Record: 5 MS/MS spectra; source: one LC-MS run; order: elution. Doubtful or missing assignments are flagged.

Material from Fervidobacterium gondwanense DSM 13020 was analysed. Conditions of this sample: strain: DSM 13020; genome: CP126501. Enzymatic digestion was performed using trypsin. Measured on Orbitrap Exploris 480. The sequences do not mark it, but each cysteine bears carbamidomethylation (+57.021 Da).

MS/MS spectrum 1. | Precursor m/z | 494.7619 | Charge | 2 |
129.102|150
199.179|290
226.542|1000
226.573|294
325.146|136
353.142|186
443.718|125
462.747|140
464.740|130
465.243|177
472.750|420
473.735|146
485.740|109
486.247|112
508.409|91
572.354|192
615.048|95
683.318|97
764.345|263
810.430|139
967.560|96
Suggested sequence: unidentified

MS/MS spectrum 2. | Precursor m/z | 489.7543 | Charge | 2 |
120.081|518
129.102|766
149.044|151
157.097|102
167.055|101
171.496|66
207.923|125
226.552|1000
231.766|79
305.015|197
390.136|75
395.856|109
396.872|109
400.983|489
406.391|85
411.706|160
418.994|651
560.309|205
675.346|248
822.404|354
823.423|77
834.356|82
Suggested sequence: GVFDGNNKK (favoured)
Peaks accounted for: 129.10 = a2+, 120.08 = F immonium, 822.40 = y7+, 675.35 = y6+, 560.31 = y5+, 411.71 = y7++, 157.10 = b2+

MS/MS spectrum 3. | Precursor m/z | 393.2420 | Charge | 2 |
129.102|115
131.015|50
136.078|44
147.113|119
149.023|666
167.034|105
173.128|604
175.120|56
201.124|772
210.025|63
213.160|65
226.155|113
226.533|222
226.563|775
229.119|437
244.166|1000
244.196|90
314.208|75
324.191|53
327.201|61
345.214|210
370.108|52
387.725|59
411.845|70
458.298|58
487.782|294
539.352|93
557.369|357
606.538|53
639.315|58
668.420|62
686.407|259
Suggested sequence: VEVLTPK (probable)
Peaks accounted for: 244.17 = y2+, 201.12 = a2+, 229.12 = b2+, 557.37 = y5+, 686.41 = y6+, 345.21 = y3+, 147.11 = y1+, 129.10 = y1-H2O+, 226.16 = y2-H2O+, 539.35 = y5-H2O+, 314.21 = internal VLT, 213.16 = internal VL, 327.20 = y3-H2O+, 458.30 = y4+

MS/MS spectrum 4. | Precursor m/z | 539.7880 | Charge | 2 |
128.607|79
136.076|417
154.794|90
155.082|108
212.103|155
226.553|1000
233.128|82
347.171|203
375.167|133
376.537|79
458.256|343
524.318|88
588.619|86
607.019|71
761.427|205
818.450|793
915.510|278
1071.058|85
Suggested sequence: YPGGYPGVIR (probable)
Peaks accounted for: 818.45 = y8+, 136.08 = Y immonium, 458.26 = y9++, 915.51 = y9+, 761.43 = y7+, 347.17 = a4+, 212.10 = internal PGG, 375.17 = b4+, 155.08 = internal PG, 524.32 = y5-NH3+, 233.13 = a2+

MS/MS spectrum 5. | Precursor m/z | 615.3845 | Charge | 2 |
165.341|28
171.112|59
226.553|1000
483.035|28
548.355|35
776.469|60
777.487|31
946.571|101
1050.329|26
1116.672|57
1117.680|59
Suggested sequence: IGLGLDILFIR (secure)
Peaks accounted for: 946.57 = y8+, 776.47 = y6+, 1117.68 = y10+ isotope, 171.11 = b2+, 1116.67 = y10+, 548.36 = y4+, 777.49 = b8-H2O+